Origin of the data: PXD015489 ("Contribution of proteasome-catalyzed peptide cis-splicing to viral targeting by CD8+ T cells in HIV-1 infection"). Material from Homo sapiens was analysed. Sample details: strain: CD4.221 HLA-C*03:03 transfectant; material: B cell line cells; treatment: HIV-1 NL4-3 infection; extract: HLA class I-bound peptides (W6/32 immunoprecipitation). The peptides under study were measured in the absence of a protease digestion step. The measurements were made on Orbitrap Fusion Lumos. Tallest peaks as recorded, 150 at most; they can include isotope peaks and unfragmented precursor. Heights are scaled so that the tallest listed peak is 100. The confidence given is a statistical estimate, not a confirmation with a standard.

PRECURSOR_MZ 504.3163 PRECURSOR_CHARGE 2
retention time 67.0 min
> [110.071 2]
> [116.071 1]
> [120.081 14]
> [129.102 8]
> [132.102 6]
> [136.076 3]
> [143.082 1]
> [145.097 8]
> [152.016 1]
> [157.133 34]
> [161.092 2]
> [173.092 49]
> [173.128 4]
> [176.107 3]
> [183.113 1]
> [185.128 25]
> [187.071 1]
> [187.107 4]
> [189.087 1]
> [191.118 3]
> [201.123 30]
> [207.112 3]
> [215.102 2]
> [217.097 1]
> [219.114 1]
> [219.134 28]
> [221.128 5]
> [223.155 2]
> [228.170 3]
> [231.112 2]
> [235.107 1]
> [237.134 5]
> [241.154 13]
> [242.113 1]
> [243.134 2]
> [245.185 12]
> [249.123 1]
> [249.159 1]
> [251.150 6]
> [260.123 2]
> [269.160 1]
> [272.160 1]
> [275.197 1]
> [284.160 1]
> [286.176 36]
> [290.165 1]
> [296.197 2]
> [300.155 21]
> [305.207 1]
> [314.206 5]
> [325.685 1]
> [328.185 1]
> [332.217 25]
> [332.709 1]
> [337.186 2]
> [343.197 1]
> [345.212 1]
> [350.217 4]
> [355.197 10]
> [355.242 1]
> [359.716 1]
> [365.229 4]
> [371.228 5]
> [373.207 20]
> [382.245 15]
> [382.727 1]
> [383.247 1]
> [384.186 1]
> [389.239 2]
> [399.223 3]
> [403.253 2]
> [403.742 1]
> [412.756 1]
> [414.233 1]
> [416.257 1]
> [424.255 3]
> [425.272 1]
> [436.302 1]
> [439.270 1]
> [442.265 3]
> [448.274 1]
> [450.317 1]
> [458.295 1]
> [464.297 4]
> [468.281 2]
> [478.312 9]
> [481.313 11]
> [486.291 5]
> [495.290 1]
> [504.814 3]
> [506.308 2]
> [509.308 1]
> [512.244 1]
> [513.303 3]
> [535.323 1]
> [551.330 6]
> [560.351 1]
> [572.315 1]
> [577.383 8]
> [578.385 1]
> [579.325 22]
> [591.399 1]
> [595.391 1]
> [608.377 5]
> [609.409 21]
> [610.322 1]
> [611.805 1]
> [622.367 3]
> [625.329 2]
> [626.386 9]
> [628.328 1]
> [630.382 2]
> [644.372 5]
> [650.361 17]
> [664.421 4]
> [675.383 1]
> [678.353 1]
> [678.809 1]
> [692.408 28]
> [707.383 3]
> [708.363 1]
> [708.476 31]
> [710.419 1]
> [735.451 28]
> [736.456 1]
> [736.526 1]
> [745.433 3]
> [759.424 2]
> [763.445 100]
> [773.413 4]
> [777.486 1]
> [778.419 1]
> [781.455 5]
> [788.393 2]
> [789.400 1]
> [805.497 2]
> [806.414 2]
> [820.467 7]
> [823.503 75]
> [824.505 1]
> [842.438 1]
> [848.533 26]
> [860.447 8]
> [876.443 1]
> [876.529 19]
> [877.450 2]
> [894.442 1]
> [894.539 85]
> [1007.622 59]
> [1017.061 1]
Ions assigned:
* 132.102 = y1
* 245.185 = y2
* 382.245 = y3
* 481.313 = y4
* 609.409 = y5
* 305.207 = y5 2+
* 708.476 = y6
* 823.503 = y7
* 894.539 = y8
* 185.128 = b2
* 300.155 = b3
* 399.223 = b4
* 626.386 = b6
* 763.445 = b7
* 876.529 = b8
* 805.497 = y7-H2O
* 403.253 = y7-H2O 2+
* 403.742 = y7-NH3 2+
* 509.308 = b5-H2O
* 608.377 = b6-H2O
* 745.433 = b7-H2O
* 157.133 = a2
* 272.160 = a3
* 371.228 = a4
* 735.451 = a7
* 848.533 = a8
* 1007.622 = precursor
* 187.071 = internal AD
* 187.107 = internal DV-CO
* 215.102 = internal DV
* 223.155 = internal HI-CO
* 228.170 = internal VK
* 237.134 = internal VH
* 251.150 = internal HI
* 343.197 = internal DVK
* 350.217 = internal VHI
* 365.229 = internal KVH
* 414.233 = internal ADVK
* 442.265 = internal DVKV
* 464.297 = internal VKVH
* 478.312 = internal KVHI
* 110.071 = imm. H
* 383.247 = y3 iso1
* 736.456 = a7 iso1
* 824.505 = y7 iso1
Plausible peptides:
  LADVKVHIL (prob. 99%)
Formula: C47H82N12O12
Calculated monoisotopic mass: 1006.6175 Da
Error: +0.5 ppm
Explained intensity: 58%
Cleavages seen: 8 of 8
Precursor neutral mass: 1006.618 Da
Residues the ladder does not order: none
Looks chimeric with: FTEAGLKEL, 2+, precursor 504.27. Ions: b2 249.123, y3 389.239, y6 630.382, y7 759.424, b8 876.443